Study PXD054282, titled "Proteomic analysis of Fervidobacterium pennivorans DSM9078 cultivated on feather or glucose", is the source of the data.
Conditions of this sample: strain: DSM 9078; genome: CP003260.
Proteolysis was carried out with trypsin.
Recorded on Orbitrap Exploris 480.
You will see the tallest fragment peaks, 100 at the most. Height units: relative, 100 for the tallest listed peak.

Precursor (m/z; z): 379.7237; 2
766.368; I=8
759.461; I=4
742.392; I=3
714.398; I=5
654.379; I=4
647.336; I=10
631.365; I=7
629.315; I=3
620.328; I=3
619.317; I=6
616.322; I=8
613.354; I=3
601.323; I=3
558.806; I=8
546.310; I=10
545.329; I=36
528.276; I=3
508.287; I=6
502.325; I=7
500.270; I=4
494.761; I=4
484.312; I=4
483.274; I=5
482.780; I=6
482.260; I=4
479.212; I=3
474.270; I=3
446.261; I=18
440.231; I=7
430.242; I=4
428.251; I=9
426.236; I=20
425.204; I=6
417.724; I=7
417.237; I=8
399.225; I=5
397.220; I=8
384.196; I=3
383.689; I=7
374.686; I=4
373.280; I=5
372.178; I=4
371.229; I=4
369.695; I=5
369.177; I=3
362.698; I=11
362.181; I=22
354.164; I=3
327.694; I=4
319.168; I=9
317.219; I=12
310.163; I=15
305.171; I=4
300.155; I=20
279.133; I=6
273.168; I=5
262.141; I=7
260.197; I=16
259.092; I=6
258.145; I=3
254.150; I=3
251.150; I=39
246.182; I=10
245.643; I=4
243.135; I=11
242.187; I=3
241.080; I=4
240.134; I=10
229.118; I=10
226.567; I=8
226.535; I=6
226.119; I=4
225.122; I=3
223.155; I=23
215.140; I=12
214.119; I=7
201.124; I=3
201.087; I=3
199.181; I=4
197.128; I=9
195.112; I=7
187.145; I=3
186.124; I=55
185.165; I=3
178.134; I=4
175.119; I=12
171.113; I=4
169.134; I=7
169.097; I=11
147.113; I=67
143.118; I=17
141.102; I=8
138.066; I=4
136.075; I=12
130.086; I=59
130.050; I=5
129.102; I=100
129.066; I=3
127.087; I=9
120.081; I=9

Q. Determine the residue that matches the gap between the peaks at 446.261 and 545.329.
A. Gap of 99.068 observed, consistent with residue mass 99.068 for valine (V).

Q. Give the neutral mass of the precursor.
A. 757.433 Da, i.e. (m/z − 1.00728) × 2.

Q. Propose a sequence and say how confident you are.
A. NVVEAVK
Certainty: secure, 98%
Could also be: nothing close

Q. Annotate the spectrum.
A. 129.102 [y1-H2O], 130.086 [y1-NH3], 147.113 [y1], 186.124 [a2], 214.119 [b2], 246.182 [y2], 273.168 [y5++], 300.155 [int(VEA)], 317.219 [y3], 399.225 [int(VVEA)], 425.204 [b4-NH3], 428.251 [y4-H2O], 446.261 [y4], 545.329 [y5]

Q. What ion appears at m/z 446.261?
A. m/z 446.261 is due to y4, that is, the last 4 residues (EAVK), charge 1+.

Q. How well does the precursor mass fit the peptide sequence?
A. Calculation gives m/z 379.7240, hence an error of -0.7 ppm.

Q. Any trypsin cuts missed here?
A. No missed sites.